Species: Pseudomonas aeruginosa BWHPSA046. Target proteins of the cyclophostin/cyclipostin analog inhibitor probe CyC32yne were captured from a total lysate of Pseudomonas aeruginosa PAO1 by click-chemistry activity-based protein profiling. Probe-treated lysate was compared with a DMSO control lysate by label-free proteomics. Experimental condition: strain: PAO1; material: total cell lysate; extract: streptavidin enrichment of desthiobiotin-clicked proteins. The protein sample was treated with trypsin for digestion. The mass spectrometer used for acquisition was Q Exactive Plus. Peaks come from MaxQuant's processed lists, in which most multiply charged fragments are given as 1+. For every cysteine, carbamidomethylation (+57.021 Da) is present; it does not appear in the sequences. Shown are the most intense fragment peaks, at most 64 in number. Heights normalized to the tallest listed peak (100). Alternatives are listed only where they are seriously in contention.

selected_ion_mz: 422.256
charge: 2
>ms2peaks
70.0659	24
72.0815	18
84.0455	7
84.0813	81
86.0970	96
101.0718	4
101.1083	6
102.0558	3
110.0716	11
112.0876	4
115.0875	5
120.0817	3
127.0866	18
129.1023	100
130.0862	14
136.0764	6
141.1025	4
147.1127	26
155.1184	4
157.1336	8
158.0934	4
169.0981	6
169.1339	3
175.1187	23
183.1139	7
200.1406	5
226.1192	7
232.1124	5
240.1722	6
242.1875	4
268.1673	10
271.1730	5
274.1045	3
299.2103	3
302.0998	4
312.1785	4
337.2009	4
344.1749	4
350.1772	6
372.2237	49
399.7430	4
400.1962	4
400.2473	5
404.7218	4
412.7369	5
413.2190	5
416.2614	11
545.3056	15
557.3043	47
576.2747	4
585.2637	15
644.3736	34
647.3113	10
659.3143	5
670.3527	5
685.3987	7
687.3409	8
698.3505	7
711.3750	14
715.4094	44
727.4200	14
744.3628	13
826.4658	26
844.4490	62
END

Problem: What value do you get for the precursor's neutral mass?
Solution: 842.497 Da; that is (m/z − 1.00728) times 2.

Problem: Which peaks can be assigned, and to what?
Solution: 72.0815 imm V, 84.0455 imm E-H2O, 84.0813 imm K-NH3, 86.0970 imm L/I, 101.1083 a1, 102.0558 imm E, 112.0876 imm R-NH3, 158.0934 y1-NH3, 175.1187 y1, 183.1139 b2-NH3, 200.1406 b2, 271.1730 y2-NH3, 299.2103 b3, 416.2614 y4, 545.3056 y5, 644.3736 y6, 715.4094 y7

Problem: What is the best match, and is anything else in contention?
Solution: KAVEAGIR
Probability correct: 99%
Alternative assignments: none

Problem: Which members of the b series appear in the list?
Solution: b2 and b3.

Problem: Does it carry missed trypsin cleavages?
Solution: Cleavage did not occur after K1; the total is 1.